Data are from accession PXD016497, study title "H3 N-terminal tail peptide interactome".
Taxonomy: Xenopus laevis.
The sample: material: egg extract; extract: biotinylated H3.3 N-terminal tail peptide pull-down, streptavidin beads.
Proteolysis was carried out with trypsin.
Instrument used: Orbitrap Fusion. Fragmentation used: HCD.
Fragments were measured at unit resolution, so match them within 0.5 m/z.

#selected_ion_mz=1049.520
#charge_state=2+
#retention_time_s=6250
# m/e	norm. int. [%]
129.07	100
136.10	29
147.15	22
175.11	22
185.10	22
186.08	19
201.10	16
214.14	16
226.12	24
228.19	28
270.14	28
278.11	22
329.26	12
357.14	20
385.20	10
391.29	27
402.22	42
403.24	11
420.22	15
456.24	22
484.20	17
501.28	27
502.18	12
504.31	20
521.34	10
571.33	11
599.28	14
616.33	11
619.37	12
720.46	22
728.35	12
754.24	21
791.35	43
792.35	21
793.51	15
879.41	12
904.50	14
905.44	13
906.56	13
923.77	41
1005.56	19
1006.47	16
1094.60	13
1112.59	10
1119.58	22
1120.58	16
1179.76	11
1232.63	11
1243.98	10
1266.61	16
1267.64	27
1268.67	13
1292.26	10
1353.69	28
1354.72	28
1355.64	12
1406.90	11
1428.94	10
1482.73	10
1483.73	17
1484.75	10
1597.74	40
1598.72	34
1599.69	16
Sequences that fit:
  SSLNVDESFNTLATDILMK - confident, 99%
Chemical formula: C90H148N22O33S
Monoisotopic mass: 2097.0300 Da
Cleavages seen: 16 of 18
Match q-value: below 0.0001
Neutral mass: 2097.025 Da
Assigned peaks: y1-H2O at 129.07, y1 at 147.15, b2 at 175.11, b3-H2O at 270.14, y2 at 278.11, b4-NH3 at 385.20, y3 at 391.29, b4 at 402.22, b4 isotope at 403.24, b5-NH3 at 484.20, b5 at 501.28, b5 isotope at 502.18, y4 at 504.31, b6-NH3 at 599.28, b6 at 616.33, y5 at 619.37, y6 at 720.46, b7-NH3 at 728.35, y7 at 791.35, y7 isotope at 792.35, y8 at 904.50, y9 at 1005.56, y10 at 1119.58, y10 isotope at 1120.58, y11 at 1266.61, y12 at 1353.69, y12 isotope at 1354.72, y13 at 1482.73, y14 at 1597.74, y14 isotope at 1598.72